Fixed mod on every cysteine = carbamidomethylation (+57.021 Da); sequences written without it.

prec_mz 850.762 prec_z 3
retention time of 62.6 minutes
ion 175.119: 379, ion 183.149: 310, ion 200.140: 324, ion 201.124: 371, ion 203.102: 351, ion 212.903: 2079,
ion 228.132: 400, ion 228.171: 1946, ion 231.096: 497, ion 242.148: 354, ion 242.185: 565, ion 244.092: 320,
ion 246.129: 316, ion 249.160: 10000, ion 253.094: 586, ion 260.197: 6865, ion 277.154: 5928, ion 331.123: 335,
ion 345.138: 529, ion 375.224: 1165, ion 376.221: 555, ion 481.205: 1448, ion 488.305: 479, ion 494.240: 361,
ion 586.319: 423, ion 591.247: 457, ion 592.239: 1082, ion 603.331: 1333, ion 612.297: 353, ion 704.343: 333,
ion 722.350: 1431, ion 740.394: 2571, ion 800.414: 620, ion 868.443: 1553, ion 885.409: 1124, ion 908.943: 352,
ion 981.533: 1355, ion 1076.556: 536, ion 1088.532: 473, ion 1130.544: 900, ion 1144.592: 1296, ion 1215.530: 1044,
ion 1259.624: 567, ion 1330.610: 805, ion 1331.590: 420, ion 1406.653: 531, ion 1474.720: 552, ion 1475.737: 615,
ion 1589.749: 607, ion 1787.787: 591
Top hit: YIVKTENLDTNDYLQHDIDLK
Probability: 99%
Modifications: none
Protein's organism: Dreissena polymorpha
Order taken from the database: Y1-I2, K4-E6, N7-L8, T10-N11, L20-K21
Fragment assignments:
260.197: y2 +LK
375.224: y3 +D
488.305: y4 +I
603.331: y5 +D
740.394: y6 +H
868.443: y7 +Q
981.533: y8 +L
1144.592: y9 +Y
1259.624: y10 +D
1474.720: y12 +TN
1589.749: y13 +D
908.943: y15(2+) +NL
277.154: b2 +YI
376.221: b3 +V
1076.556: b9
1406.653: b12 +TND
1088.532: b18(2+)
242.185: y2-18
586.319: y5-17
249.160: a2
200.140: internal NL-28
203.102: internal TE-28
228.132: internal NL
228.171: internal VK
231.096: internal TE
242.148: internal LQ
244.092: internal EN
253.094: internal HD
331.123: internal DTN
345.138: internal TEN
481.205: internal HDID

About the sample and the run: The sample was sourced from Dreissena polymorpha. Proteins were digested with trypsin. Acquired on Q Exactive HF.